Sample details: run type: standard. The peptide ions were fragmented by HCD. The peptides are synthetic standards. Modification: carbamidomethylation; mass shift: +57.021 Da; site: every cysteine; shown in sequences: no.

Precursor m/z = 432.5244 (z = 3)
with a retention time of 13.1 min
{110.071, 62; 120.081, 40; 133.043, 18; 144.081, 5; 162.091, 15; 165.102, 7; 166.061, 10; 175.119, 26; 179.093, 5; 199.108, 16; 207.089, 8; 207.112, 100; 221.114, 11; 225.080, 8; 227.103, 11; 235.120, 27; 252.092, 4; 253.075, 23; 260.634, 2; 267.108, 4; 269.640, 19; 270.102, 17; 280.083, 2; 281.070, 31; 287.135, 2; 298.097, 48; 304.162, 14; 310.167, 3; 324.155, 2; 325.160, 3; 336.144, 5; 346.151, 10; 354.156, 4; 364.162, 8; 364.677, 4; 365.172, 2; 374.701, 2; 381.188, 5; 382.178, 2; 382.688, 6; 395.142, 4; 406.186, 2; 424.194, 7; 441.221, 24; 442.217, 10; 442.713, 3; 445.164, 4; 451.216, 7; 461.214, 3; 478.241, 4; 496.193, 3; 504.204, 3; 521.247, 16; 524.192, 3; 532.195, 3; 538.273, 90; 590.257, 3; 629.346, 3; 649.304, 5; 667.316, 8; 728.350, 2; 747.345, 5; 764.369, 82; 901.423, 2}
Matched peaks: Imm-H = 110.071; Imm-F = 120.081; Imm-C(cam) = 133.043; y1 = 175.119; internal-PE-CO = 199.108; a2 = 207.112; y3++ = 221.114; internal-PE = 227.103; internal-HP = 235.120; y4-H2O++ = 260.634; internal-HE = 267.108; y4++ = 269.640; internal-CH-CO = 270.102; y2-NH3 = 287.135; internal-CH = 298.097; y2 = 304.162; internal-PEP = 324.155; y5-H2O++ = 325.160; internal-HPE-H2O = 346.151; internal-HPE = 364.162; y6++ = 382.688; b3 = 395.142; y3-NH3 = 424.194; y3 = 441.221; y7-H2O++ = 442.217; internal-FCH = 445.164; y7++ = 451.216; internal-HPEP = 461.214; a4 = 504.204; y4-NH3 = 521.247; internal-CHPE = 524.192; b4 = 532.195; y4 = 538.273; internal-PEPHE = 590.257; y5-H2O = 649.304; y5 = 667.316; y6-NH3 = 747.345; y6 = 764.369; y7 = 901.423
First choice: SFCHPEPHER
Certainty: very strong
Modifications: only the fixed ones
Theoretical neutral mass: 1294.5513 Da
Precursor mass error: +0.1 ppm
Intensity explained: 82%
Bond coverage: 7 of 9
Measured neutral mass: 1294.551 Da
Order taken from the database: S1-C3